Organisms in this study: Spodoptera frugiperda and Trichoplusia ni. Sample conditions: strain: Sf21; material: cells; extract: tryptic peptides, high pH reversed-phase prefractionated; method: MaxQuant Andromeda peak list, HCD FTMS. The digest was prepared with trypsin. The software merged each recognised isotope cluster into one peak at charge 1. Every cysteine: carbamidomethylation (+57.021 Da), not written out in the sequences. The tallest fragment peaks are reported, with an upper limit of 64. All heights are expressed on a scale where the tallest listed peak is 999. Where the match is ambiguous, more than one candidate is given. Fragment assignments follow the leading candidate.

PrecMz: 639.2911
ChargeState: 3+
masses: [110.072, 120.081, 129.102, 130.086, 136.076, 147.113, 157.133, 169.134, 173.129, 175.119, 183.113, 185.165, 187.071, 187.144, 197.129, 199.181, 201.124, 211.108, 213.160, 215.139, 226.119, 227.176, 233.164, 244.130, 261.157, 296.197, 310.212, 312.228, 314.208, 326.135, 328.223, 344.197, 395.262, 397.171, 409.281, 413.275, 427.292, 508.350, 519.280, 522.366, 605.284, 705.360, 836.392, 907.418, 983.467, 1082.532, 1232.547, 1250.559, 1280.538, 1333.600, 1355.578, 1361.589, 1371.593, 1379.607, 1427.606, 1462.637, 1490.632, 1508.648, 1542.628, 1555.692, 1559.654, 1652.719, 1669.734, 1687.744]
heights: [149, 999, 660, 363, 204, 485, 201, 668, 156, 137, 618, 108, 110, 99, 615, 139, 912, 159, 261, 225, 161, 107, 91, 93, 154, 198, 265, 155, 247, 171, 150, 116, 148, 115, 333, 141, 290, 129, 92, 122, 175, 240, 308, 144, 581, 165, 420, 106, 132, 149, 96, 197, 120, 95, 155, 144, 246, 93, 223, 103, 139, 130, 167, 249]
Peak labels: 147.113: y1 +K, 261.157: y2 +N, 1687.744: y15, 1250.559: b12, 1379.607: b13 +E, 1508.648: b14 +E, 129.102: y1-18, 130.086: y1-17, 244.130: y2-17, 1555.692: y14-17, 1669.734: y15-18, 211.108: b2-18, 326.135: b3-18, 397.171: b4-18, 1232.547: b12-18, 1361.589: b13-18, 1490.632: b14-18, 201.124: a2, 120.081: imm(F)
Interpretation: EVDALIAQGLSDEEFNK plus a calcium ion in place of two protons (+37.947 Da), site not determined - 40%
Observed mass: 1914.851 Da